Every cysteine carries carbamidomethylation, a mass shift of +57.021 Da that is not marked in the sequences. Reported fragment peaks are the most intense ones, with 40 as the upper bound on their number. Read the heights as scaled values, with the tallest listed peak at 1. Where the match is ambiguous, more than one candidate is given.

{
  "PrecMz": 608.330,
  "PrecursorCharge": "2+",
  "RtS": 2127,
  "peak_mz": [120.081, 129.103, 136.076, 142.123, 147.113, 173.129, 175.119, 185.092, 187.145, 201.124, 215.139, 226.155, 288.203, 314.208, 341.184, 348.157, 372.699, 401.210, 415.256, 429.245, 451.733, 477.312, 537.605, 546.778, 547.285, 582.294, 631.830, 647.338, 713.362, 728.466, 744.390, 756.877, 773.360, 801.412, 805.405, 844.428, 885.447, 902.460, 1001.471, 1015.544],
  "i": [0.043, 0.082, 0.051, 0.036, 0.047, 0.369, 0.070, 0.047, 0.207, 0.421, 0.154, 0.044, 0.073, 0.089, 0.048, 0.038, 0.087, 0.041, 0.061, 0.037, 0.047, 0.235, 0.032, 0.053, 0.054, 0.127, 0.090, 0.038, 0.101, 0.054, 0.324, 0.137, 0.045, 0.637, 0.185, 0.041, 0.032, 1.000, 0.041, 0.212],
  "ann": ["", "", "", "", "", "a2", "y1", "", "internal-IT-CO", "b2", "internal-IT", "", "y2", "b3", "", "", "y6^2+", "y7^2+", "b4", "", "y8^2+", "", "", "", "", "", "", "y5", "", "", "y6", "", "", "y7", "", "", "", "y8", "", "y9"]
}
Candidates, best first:
- SLITGPTEEIR, 99%
Mods: none | Elemental formula: C52H90N14O19 | Intensity explained: 69% | Protein: Napsin-A (NAPSA, O96009) | Residues: 287-297 | Order not shown by the fragments: S1-L2, T7-E9

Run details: Biological source: Homo sapiens. Ions fragmented via HCD.